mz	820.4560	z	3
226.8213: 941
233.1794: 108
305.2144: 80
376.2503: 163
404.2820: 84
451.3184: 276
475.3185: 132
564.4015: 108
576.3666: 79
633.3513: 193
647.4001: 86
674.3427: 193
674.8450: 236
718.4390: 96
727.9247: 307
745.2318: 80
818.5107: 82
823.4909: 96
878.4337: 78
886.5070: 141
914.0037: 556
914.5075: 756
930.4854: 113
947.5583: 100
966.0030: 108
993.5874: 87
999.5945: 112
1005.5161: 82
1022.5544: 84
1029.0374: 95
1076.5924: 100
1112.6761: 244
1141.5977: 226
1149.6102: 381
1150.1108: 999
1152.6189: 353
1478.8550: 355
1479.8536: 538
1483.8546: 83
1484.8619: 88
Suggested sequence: (tmtpro)-VNDGISDRADLLSAQALVAAR (probable)
PTMs: a TMTpro tag on the N-terminus | Chemical formula: C98[13C]7H180N30[15N]2O35 | Bond coverage: 9 of 20 | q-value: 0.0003
Ions assigned:
- 914.5075: y18²⁺+i
- 914.0037: y18²⁺
- 727.9247: y14²⁺
- 1112.6761: y11
- 674.8450: b10²⁺+i
- 633.3513: b3
- 674.3427: b10²⁺
- 886.5070: y9
- 930.4854: b15²⁺
- 999.5945: y10
- 966.0030: b16²⁺
- 404.2820: b1
- 1022.5544: b17²⁺
- 1005.5161: b7
- 305.2144: tag ion

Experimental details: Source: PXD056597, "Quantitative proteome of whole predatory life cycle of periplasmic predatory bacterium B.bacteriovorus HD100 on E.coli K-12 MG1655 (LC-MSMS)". The analysed material came from Bdellovibrio bacteriovorus HD100. Proteolysis was carried out with trypsin. Note that the instrument was Orbitrap Fusion Lumos.